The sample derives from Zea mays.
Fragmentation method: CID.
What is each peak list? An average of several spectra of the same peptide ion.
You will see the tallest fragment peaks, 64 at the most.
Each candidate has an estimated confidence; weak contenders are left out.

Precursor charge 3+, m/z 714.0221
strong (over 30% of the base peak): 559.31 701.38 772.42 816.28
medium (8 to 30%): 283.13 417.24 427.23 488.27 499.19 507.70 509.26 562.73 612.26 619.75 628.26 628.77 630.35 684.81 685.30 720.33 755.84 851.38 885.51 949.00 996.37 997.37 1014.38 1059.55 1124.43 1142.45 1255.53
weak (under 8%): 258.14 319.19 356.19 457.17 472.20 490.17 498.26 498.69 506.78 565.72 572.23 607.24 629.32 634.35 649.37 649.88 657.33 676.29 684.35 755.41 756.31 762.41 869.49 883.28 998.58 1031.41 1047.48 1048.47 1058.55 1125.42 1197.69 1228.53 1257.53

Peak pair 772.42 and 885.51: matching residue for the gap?
Peak-to-peak difference 113.09; matches leucine or isoleucine (L/I), residue mass 113.08.

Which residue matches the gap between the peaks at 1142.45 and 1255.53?
The spacing of 113.08 matches leucine or isoleucine (L/I), whose residue mass is 113.08.

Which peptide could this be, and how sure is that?
LGADDNDDPTQLIAAAAAAAQK [near certain]

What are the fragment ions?
258.14: y(2)-NH3+; 417.24: y(4)+; 472.20: b(5)+; 488.27: y(5)+; 559.31: y(6)+; 630.35: y(7)+; 684.35: y(8)-NH3+; 701.38: y(8)+; 755.41: y(9)-NH3+; 772.42: y(9)+; 816.28: b(8)+; 885.51: y(10)+; 996.37: b(10)-H2O+; 997.37: b(10)-NH3+; 998.58: y(11)+; 1014.38: b(10)+; 1124.43: b(11)-H2O+; 1125.42: b(11)-NH3+; 1142.45: b(11)+; 1255.53: b(12)+

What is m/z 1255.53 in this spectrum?
That's b(12)+ at m/z 1255.53, in other words the first 12 residues (LGADDNDDPTQL), charge 1+.

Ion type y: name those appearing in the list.
y4, y5, y6, y7, y8, y9, y10 and y11.

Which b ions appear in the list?
b5, b8, b10, b11 and b12.